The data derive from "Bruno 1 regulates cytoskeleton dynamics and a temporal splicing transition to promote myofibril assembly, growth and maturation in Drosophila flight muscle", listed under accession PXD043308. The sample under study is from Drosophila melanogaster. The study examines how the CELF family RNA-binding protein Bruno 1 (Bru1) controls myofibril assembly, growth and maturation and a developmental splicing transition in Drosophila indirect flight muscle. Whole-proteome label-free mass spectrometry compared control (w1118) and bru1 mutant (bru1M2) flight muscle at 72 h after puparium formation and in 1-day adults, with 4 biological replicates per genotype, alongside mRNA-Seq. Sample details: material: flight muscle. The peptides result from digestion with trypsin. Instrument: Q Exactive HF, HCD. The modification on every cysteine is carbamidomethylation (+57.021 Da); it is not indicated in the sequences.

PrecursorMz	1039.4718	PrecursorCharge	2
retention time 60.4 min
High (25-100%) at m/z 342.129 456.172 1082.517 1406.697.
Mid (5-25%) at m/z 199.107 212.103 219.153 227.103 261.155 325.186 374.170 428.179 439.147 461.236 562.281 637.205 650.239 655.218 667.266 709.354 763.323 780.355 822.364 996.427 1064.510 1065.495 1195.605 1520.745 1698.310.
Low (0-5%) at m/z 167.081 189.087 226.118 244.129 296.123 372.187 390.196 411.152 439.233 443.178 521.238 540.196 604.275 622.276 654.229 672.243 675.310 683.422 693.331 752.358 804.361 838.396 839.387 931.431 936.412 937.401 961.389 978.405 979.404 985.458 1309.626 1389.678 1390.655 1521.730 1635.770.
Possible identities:
  DTPEDNPNIPFEFTAENK | 0.99
Elemental formula: C91H132N22O34 | Monoisotopic mass: 2076.9276 Da | Share of listed intensity explained: 78% | Cleavages seen: 14 of 17 | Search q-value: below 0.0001 | Species: Drosophila melanogaster | Neutral mass: 2076.929 Da
Fragment annotation:
- 1082.52: y9
- 1406.70: y12
- 456.17: int. PEDN
- 342.13: int. PED
- 227.10: int. PE
- 212.10: int. NP
- 709.35: y6
- 261.16: y2
- 562.28: y5
- 461.24: y4
- 199.11: int. TP
- 1195.61: y10
- 1065.50: y9-NH3
- 1064.51: y9-H2O
- 667.27: int. PEDNPN
- 996.43: b9
- 374.17: int. PFE
- 655.22: b6-NH3
- 325.19: int. PNI
- 1520.75: y13
- 752.36: y13-NH3^2
- 654.23: b6-H2O
- 838.40: y7
- 979.40: b9-NH3
- 521.24: int. PFEF
- 1309.63: y11
- 1389.68: y12-NH3
- 672.24: b6
- 372.19: y3-H2O
- 390.20: y3
- 540.20: b5-H2O
- 443.18: b4
- 244.13: y2-NH3
- 439.23: int. NPNI
- 931.43: y16^2
- 1635.77: y14
- 978.41: b9-H2O
- 296.12: b3-H2O
- 985.46: y8
- 189.09: a2